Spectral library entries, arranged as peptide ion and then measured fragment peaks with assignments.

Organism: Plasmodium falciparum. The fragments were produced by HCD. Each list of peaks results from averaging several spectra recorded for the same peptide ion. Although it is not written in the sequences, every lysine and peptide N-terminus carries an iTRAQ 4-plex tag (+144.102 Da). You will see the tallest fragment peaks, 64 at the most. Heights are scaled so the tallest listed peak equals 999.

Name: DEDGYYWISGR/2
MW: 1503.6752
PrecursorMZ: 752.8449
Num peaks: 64
110.072 308
127.087 62
129.102 100
130.065 95
136.076 529 imm(Y)
145.109 301 tag ion
158.093 248 y(1)-NH3
159.092 452 imm(W)
169.134 54
172.109 57
175.120 473 y(1)
183.150 64
186.125 72
187.087 48
188.151 475
197.129 54
201.124 92 int. IS
214.119 257
215.115 145 y(2)-NH3
216.098 133
227.104 64
228.183 87
232.141 275 y(2)
260.137 776 b(1)
272.177 160 int. WI-CO
291.216 658
300.172 62 int. WI
302.147 230 y(3)-NH3
319.173 399 y(3)
322.157 81 int. YW-CO
336.120 83 int. DGY
350.151 218 int. YW
361.185 227 a(2)
384.157 153 int. GYY
388.269 70
389.180 292 b(2)
402.248 181
404.300 153
406.207 66
415.233 86 y(4)-NH3
432.258 324 y(4)
486.196 56 b(3)-H2O
488.219 63
504.208 999 b(3)
552.195 56
561.229 453 b(4)
570.236 82 int. GYYW
580.191 54
601.310 89 y(5)-NH3
618.338 402 y(5)
678.289 63
696.298 420 a(5)
724.294 555 b(5)
743.842 109 precursor-H2O 2+
781.402 371 y(6)
859.362 110 a(6)
887.357 377 b(6)
944.466 104 y(7)
1001.487 873 y(8)
1073.437 54 b(7)
1116.514 210 y(9)
1227.549 65 y(10)-H2O
1245.556 241 y(10)
1360.584 533
Reliability: secure, 99%

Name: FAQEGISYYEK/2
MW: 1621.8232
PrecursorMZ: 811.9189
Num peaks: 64
101.088 23
110.071 87
129.103 95
133.043 43
136.076 233 imm(Y)
143.103 30
143.109 33
143.118 28
145.109 701 tag ion
175.119 48
200.103 43 int. AQ
215.140 46
223.108 37 int. SY-CO
228.183 73
230.198 23
240.099 27 int. QE-H2O
240.135 24
246.193 41
251.103 38 int. SY
258.109 42 int. QE
264.183 156 a(1)
289.212 36
291.215 999 y(1)
292.178 356 b(1)
293.114 27 int. YE
315.131 48 int. QEG
363.216 177 b(2)
380.242 144
383.193 34
402.248 215 y(2)-H2O
404.300 27
411.188 27
414.167 26 int. SYY
420.258 458 y(2)
463.280 187 a(3)
491.275 478 b(3)
582.324 26
583.322 564 y(3)
592.322 88 a(4)
620.318 343 b(4)
660.312 42 b(5)-NH3
677.339 440 b(5)
746.386 274 y(4)
762.429 93 a(6)
790.424 171 b(6)
802.916 64 precursor-H2O 2+
803.411 90 precursor-NH3 2+
815.407 50 y(5)-H2O
832.418 26
833.418 528 y(5)
859.444 117 b(7)-H2O
875.452 59
877.456 84 b(7)
946.503 78 y(6)
985.514 23 y(7)-H2O
1003.524 310 y(7)
1022.510 55 b(8)-H2O
1114.556 50 y(8)-H2O
1132.567 140 y(8)
1243.599 66 y(9)-NH3
1260.629 52 y(9)
1331.664 105 y(10)
1461.710 33
1478.732 128
Reliability: secure, 99%

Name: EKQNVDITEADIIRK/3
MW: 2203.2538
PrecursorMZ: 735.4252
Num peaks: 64
148.850 116
148.856 149
148.862 224
148.879 321
148.885 182
148.891 138
173.128 116
173.518 298
201.123 91
205.826 94
221.479 86
225.943 97
251.080 84
267.153 89
275.967 84
281.151 85
291.216 131 y(1)
320.722 92
337.246 265 y(4) 2+
352.172 88
370.807 88
391.714 99
394.730 225 b(4) 2+
404.300 92
409.500 94
412.788 96
430.281 137 y(6) 2+
430.772 120
445.600 87
477.419 86
493.264 91 b(6)-NH3 2+
501.777 999 b(6) 2+
511.297 92
545.327 103 y(8) 2+
558.318 160 b(7) 2+
565.167 90
601.867 219 y(9) 2+
607.011 86
644.377 134 y(14) 3+
664.351 85 b(9)-H2O 2+
673.373 104 b(9) 2+
673.485 163 y(4)
720.445 103
727.375 96
729.426 200 precursor-H2O 3+
789.510 95
850.005 87
859.553 238 y(6)
957.539 93 b(14) 2+
988.584 138 y(7)
1002.553 218 b(6)
1021.564 90
1030.582 469
1040.860 90
1050.530 129
1089.638 136 y(8)
1189.420 92
1253.292 102
1290.007 85
1426.106 87
1494.300 95
1524.473 94
1722.453 94
1890.137 88
Reliability: secure, 99%

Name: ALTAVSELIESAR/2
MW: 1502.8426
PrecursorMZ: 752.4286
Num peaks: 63
110.071 245
129.102 128
136.076 461
143.118 56 int. AV-CO
145.108 548 tag ion
158.092 131 y(1)-NH3
159.077 44 int. SA
171.113 56 int. AV
173.092 46 int. TA
175.119 501 y(1)
188.151 474 a(1)
197.128 66 int. LT-H2O
199.072 59 int. SE-H2O
199.181 65 int. LI-CO
215.139 64 int. LT
216.146 933 b(1)
217.082 116 int. SE
227.176 52 int. LI
229.130 59 y(2)-NH3
243.134 91 int. EL
246.157 124 y(2)
268.166 59
291.215 524
301.236 174 a(2)
312.155 47 int. SEL-H2O
316.163 77 y(3)-NH3
329.231 411 b(2)
330.166 143 int. SEL
333.189 488 y(3)
386.253 205
402.284 95 a(3)
404.300 83
412.268 832 b(3)-H2O
429.296 51
430.279 348 b(3)
445.204 65 y(4)-NH3
457.290 174
462.232 172 y(4)
473.322 126 a(4)
483.306 502 b(4)-H2O
501.316 715 b(4)
558.288 42 y(5)-NH3
572.390 66 a(5)
575.316 180 y(5)
583.309 49
600.385 343 b(5)
669.407 94 b(6)-H2O
687.418 80 b(6)
688.400 384 y(6)
743.424 197 precursor-H2O 2+
798.450 130 b(7)-H2O
816.460 157 b(7)
817.444 226 y(7)
886.462 40 y(8)-H2O
904.475 999 y(8)
929.545 118 b(8)
1003.543 661 y(9)
1074.581 659 y(10)
1157.617 67 y(11)-H2O
1175.629 690 y(11)
1288.713 433 y(12)
1341.740 55
1359.749 591
Reliability: secure, 99%

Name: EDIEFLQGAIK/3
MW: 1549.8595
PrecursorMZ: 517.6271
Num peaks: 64
101.072 122 imm(Q)
102.055 92 imm(E)
110.072 126
129.103 34
130.051 45
131.119 24
132.103 25
136.077 93
145.109 109 tag ion
157.135 28
175.109 58
175.120 74
183.114 34
185.166 31
186.089 46 int. QG
201.125 32 int. DI-CO
215.141 31
226.084 26
228.184 36
229.120 28 int. DI
232.131 97
233.166 44 int. FL-CO
241.084 32
242.152 52 int. LQ
246.194 34
257.126 28 int. QGA
261.161 24 int. FL
274.154 56 b(1)
289.213 33
291.217 999 y(1)
301.201 25
321.709 144
322.190 74
325.189 25
328.189 27
355.712 35
389.182 366 b(2)
390.286 37
404.302 399 y(2)
435.275 82
460.270 28
474.272 34 a(3)
475.340 120 y(3)
487.303 32
492.300 44
502.267 248 b(3)
520.293 34
532.362 550 y(4)
548.360 66
573.357 65
603.316 52 a(4)
620.359 82
629.306 33
631.310 775 b(4)
642.410 39
643.395 208 y(5)-NH3
660.421 70 y(5)
663.388 39
676.289 42
730.464 39
750.385 79 a(5)
777.440 40
778.380 419 b(5)
891.464 42 b(6)
Reliability: secure, 99%

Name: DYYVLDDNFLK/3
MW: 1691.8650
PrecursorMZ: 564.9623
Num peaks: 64
110.071 99
127.086 19
129.102 62
136.075 133 imm(Y)
145.108 97 tag ion
157.097 128
175.118 19
183.113 19
183.149 23
185.055 44
185.164 25
188.150 33
195.158 23
201.123 24 int. LD-CO
203.066 28 int. DD-CO
209.155 23
217.097 17
228.182 42
229.118 60 int. LD
230.077 45 int. DN
231.061 38 int. DD
233.164 24
234.123 38
246.193 55
256.165 80
260.135 201 b(1)
274.187 16 y(1)-NH3
284.123 28
289.211 30
291.214 999 y(1)
301.198 35
314.113 17
332.124 24
344.144 23 int. LDD
345.103 27 int. DDN
362.251 46
379.730 22
388.267 65
395.204 55 a(2)
402.294 21
404.298 543 y(2)
406.241 22
423.199 307 b(2)
475.336 26
518.342 21
519.325 36
551.367 102 y(3)
558.267 323 a(3)
584.258 25
586.262 628 b(3)
632.409 31
648.383 38 y(4)-NH3
657.335 63 a(4)
661.400 26
665.409 31 y(4)
685.330 257 b(4)
758.452 67
763.409 28 y(5)-NH3
780.435 17 y(5)
798.414 26 b(5)
878.437 30 y(6)-NH3
895.464 18 y(6)
913.440 26 b(6)
1028.465 19 b(7)
Reliability: secure, 99%